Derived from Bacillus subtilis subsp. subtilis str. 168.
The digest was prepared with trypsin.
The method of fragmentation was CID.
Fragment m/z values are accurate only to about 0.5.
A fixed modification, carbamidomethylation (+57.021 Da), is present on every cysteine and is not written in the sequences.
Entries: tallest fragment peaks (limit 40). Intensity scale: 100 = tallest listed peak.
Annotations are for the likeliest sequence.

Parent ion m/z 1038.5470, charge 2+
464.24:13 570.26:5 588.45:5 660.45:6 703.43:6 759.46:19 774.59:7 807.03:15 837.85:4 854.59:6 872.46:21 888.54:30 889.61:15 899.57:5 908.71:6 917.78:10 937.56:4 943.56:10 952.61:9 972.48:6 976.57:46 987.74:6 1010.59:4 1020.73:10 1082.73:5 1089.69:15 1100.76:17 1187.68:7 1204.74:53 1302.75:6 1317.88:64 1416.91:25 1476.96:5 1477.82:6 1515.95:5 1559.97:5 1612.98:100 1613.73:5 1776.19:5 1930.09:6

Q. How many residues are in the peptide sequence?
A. Its length is 20 residues.

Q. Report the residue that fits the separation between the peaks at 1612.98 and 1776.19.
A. Observed difference: 163.21. Matching residue: tyrosine (Y). Residue mass: 163.06.

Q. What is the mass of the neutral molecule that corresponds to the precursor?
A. The m/z less the proton mass (1.00728), all multiplied by 2, is 2075.079 Da.

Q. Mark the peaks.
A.
588.45: y6
703.43: y7 +D
774.59: y8 +A
889.61: y9 +D
976.57: y10 +S
1089.69: y11 +I
1204.74: y12 +D
1317.88: y13 +L
1416.91: y14 +V
1515.95: y15 +V
1612.98: y16 +P
807.03: y16^2
1776.19: y17 +Y
888.54: y17^2
952.61: y18^2 +Q
464.24: b4
660.45: b6 +PV
759.46: b7 +V
987.74: b9 +LD
1100.76: b10 +I
1302.75: b12 +SD
1559.97: b15 +ADA
1930.09: b19
943.56: y18-18^2
854.59: b8-18
1082.73: b10-18
872.46: b8 or y9-17

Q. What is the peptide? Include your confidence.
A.
1. TAQYPVVLDISDADASAVIK (prob. 99%)

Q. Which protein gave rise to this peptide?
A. Surfactin synthase subunit 2 (srfAB, Q04747), residues 3411 to 3430.

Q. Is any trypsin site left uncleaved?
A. No site was missed.

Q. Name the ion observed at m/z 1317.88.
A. m/z 1317.88 is y13: the last 13 residues (LDISDADASAVIK), charge 1+.